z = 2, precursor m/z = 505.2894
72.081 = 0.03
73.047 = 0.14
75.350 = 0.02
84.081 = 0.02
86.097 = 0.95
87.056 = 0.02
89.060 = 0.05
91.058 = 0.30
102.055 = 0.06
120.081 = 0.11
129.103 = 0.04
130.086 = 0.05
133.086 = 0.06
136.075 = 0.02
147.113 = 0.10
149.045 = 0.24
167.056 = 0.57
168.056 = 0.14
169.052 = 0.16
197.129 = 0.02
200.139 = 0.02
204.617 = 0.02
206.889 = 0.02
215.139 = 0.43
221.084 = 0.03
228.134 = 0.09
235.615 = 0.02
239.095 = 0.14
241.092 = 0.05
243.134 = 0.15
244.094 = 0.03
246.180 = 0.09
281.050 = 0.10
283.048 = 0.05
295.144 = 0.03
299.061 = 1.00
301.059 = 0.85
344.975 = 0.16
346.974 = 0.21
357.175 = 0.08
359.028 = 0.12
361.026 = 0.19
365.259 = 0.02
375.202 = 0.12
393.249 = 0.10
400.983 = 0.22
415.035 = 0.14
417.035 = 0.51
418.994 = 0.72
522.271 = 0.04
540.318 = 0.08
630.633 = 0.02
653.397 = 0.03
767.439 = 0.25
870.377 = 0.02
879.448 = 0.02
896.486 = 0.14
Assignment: LENLFFVK
Certainty: 99%
Calculated monoisotopic mass: 1008.5644 Da; Precursor error: -0.2 ppm; Intensity explained: 31%; Source protein: TonB-dependent receptor, plug (Fjoh_3179, A5FF33); Taxon: Flavobacterium johnsoniae; Observed mass: 1008.564 Da; Residues whose order the peaks leave open: none
Fragment ions: immonium L/I = 86.097, a2 = 215.139, y6 = 767.439, b2 = 243.134, y7 = 896.486, NLF internal = 375.202, immonium F = 120.081, y1 = 147.113, y3 = 393.249, y2 = 246.180, y4 = 540.318, b3 = 357.175, immonium E = 102.055, y1-NH3 = 130.086, NLFF internal = 522.271, y1-H2O = 129.103, y5 = 653.397, immonium V = 72.081, immonium K-NH3 = 84.081, y7-NH3 = 879.448, immonium N = 87.056

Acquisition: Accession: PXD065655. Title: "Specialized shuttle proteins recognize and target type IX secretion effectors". Species of origin: Flavobacterium johnsoniae. Sample conditions: strain: CJ1827 (streptomycin-resistant derivative of ATCC 17061); material: cell lysate; medium: Casitone Yeast Extract (CYE); extract: anti-GFP co-immunoprecipitation after DSSO cross-linking. The proteins had been digested by trypsin. The mass spectrometer used for acquisition was Q Exactive Plus. These are deconvoluted peaks, so an ion of higher charge, the precursor included, can appear at its 1+ m/z.